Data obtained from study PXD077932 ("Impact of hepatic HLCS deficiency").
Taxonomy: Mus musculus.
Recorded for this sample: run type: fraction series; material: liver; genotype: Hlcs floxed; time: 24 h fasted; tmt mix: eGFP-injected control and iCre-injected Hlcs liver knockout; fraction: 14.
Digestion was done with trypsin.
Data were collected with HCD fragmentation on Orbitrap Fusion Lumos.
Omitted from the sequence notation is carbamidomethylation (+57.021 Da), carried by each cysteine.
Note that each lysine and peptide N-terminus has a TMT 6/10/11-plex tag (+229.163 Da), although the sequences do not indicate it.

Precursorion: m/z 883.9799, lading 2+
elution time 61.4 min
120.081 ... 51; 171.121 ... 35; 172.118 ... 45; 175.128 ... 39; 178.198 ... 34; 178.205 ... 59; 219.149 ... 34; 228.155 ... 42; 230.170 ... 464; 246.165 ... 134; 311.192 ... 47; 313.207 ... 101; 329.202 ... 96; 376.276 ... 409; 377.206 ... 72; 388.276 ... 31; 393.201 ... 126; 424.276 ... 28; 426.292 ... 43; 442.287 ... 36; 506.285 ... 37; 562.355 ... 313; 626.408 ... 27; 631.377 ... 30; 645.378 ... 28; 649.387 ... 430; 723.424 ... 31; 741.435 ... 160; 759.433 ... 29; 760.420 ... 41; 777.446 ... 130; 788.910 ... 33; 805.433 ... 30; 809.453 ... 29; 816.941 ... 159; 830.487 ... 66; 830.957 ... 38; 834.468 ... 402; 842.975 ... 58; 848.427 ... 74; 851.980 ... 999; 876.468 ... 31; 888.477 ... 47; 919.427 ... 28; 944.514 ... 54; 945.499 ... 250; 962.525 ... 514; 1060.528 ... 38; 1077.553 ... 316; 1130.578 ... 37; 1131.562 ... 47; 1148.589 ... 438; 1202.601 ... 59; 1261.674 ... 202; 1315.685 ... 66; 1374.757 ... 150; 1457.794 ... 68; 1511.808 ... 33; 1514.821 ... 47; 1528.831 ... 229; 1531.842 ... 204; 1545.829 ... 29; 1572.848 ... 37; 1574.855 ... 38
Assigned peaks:
mz,ion
230.170,tag ion
376.276,y1
393.201,b1
506.285,b2
562.355,y2
631.377,y3-18
649.387,y3
759.433,y4-18
760.420,y4-17
777.446,y4
805.433,b5
834.468,y5
944.514,y6-18
945.499,y6-17
962.525,y6
1060.528,y7-17
1077.553,y7
1130.578,y8-18
1131.562,y8-17
1148.589,y8
1261.674,y9
1374.757,y10
Peptide: M[Dioxidation]LLADQGQSWK
Est. probability: 90%
Modifications: dioxidation on M1
Molecular formula: C72[13C]8H129N17[15N]2O23S
Monoisotopic mass: 1765.9439 Da
Bond coverage: 10 of 10
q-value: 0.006
Observed mass: 1765.945 Da
Order not fixed by the main ion series: none